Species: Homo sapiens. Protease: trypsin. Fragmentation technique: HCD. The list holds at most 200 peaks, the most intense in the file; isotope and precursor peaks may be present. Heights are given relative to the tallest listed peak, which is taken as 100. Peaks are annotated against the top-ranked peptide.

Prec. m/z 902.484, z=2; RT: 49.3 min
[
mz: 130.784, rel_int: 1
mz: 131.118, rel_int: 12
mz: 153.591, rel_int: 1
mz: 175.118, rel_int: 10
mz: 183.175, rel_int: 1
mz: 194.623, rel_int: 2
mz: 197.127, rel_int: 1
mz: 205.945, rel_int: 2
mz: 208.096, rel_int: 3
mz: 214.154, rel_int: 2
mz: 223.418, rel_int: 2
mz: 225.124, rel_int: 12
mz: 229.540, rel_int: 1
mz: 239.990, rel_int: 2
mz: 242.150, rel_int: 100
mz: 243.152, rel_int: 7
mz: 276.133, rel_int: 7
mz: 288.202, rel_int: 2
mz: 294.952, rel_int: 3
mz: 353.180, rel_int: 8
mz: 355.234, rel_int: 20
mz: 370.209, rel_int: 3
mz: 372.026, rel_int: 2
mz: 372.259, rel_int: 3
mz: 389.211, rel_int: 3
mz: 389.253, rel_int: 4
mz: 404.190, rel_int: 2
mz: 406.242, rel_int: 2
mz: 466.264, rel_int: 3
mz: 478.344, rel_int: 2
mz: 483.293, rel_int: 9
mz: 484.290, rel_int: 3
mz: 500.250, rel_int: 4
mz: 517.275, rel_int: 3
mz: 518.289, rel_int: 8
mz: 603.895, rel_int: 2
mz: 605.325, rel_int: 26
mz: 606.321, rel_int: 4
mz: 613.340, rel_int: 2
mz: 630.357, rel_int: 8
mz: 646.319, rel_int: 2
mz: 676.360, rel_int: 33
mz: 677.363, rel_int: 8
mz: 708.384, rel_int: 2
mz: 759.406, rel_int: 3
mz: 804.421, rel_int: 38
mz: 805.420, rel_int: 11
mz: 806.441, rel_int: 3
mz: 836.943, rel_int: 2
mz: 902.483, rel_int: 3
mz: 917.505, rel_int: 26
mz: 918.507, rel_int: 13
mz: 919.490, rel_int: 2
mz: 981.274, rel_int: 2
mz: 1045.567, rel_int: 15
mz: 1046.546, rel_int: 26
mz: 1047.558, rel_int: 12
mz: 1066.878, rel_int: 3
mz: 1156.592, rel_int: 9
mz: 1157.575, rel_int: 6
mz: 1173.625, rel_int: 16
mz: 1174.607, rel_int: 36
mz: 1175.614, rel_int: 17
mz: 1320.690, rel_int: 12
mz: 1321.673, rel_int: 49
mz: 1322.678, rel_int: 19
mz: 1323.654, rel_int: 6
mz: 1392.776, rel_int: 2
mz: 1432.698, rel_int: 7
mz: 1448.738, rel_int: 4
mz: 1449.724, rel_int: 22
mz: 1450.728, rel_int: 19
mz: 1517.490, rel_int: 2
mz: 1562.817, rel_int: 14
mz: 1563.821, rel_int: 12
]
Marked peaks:
175.118	y1
214.154	a2
225.124	b2-NH3
242.150	b2
243.152	b2 isotope
276.133	internal QF
288.202	y2
355.234	b3
370.209	internal QIQ
389.253	y3
466.264	b4-NH3
483.293	b4
517.275	internal QIQF
518.289	y4
605.325	y5
613.340	b5-NH3
630.357	b5
676.360	y6
677.363	y6 isotope
759.406	b6
804.421	y7
805.420	y7 isotope
836.943	y14-H2O^2+
902.483	precursor^2+
917.505	y8
918.507	y8 isotope
1045.567	y9
1156.592	y10-H2O
1157.575	y10-NH3
1174.607	y10
1175.614	y10 isotope
1321.673	y11
1322.678	y11 isotope
1432.698	y12-NH3
1449.724	y12
1450.728	y12 isotope
1562.817	y13
1563.821	y13 isotope
Likeliest peptide: LQIQFQ(deam)QLQASETLR
Est. probability: 85%
Alternative assignments: LQIQFQQ(deam)LQASETLR [15%]
The doubt is over which residue is modified.
PTMs: deamidation on Q6 | Elemental formula: C79H130N22O26 | Monoisotopic mass: 1802.9527 Da | Backbone bonds with an ion: 13 of 14 | Protein match: A-kinase anchor protein 9 (AKAP9, Q99996) | Residues: 238-252 | Observed mass: 1802.953 Da